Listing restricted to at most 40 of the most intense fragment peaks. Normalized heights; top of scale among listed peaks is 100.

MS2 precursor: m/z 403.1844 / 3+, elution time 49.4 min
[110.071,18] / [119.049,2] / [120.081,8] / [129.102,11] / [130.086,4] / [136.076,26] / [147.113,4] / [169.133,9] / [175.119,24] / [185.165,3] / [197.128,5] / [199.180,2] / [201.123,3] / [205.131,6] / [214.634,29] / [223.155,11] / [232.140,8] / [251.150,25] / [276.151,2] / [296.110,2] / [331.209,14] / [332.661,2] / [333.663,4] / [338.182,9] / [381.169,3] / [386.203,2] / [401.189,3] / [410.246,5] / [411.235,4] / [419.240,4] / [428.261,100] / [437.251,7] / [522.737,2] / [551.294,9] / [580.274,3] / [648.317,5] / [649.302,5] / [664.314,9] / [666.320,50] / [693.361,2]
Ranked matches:
* YGWHPATVC[Methylthio]K [0.99]
Mods: methylthio (MMTS) blocking on C9; Molecular formula: C55H78N14O13S2; Precursor error: -0.0 ppm; Backbone bonds with an ion: 5 of 9; Observed mass: 1206.531 Da
Annotation: [(110.071, "imm H"), (129.102, "y1-H2O"), (130.086, "y1-NH3"), (136.076, "imm Y"), (147.113, "y1"), (296.110, "y2"), (332.661, "y6++"), (401.189, "y7++"), (522.737, "y9++"), (664.314, "y6")]

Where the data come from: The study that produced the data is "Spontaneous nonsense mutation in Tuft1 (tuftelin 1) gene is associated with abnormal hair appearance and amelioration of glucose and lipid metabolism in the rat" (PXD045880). The specimen is from Rattus norvegicus. Conditions of this sample: strain: BXH6 recombinant inbred; material: liver; genotype: wild type. The protease here was trypsin. The instrument was Orbitrap Exploris 480, and the fragmentation method was HCD.